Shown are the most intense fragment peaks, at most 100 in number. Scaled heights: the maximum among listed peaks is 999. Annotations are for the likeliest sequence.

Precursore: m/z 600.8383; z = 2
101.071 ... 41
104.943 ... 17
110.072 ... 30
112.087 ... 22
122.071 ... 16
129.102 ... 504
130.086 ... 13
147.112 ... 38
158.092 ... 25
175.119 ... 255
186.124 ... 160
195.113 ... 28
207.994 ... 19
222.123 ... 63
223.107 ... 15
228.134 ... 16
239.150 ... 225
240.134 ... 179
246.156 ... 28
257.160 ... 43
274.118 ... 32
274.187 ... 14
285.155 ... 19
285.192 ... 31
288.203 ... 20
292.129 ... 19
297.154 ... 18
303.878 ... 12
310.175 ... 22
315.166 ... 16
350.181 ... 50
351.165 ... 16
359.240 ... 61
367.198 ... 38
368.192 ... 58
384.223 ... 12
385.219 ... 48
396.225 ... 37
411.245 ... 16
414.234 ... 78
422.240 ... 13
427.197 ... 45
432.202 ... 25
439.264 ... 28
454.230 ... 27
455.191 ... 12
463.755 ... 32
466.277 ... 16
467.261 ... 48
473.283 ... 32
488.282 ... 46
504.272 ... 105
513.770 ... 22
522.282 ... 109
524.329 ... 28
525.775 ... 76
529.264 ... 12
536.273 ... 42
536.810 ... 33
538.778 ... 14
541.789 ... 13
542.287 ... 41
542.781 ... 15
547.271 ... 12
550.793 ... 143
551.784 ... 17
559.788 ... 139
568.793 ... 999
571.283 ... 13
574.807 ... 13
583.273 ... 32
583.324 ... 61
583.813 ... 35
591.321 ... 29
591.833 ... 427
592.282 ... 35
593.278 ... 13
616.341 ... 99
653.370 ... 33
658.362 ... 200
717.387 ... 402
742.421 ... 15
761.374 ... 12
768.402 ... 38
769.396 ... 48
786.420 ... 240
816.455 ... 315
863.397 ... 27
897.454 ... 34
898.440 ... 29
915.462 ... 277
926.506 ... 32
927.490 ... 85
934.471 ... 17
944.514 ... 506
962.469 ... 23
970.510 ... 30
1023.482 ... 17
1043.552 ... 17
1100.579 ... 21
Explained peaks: 175.119 y1; 288.203 y2; 359.240 y3; 488.282 y4; 616.341 y5; 717.387 y6; 816.455 y7; 944.514 y8; 536.810 y9++; 257.160 b2; 385.219 b3; 158.092 y1-NH3; 926.506 y8-H2O; 927.490 y8-NH3; 463.755 y8-H2O++; 239.150 b2-H2O; 240.134 b2-NH3; 368.192 b3-NH3; 466.277 b4-H2O; 467.261 b4-NH3; 101.071 a1; 591.833 precursor-H2O++; 112.087 immonium R-NH3
Proposed sequence: QKQVTQEAIR
Confidence: almost certain
Modified residues: none | Calculated mass: 1199.6622 Da | Precursor mass error: -0.2 ppm | Cleavages seen: 9 of 9 | Order not shown by the fragments: none

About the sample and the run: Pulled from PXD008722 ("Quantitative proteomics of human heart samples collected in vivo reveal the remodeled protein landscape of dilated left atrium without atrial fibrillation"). Source species: Homo sapiens. Sample details: material: right atrium biopsy; clinical group: mitral valve regurgitation; fraction: 12. Digested with trypsin. Instrument: Q Exactive; fragmentation: HCD.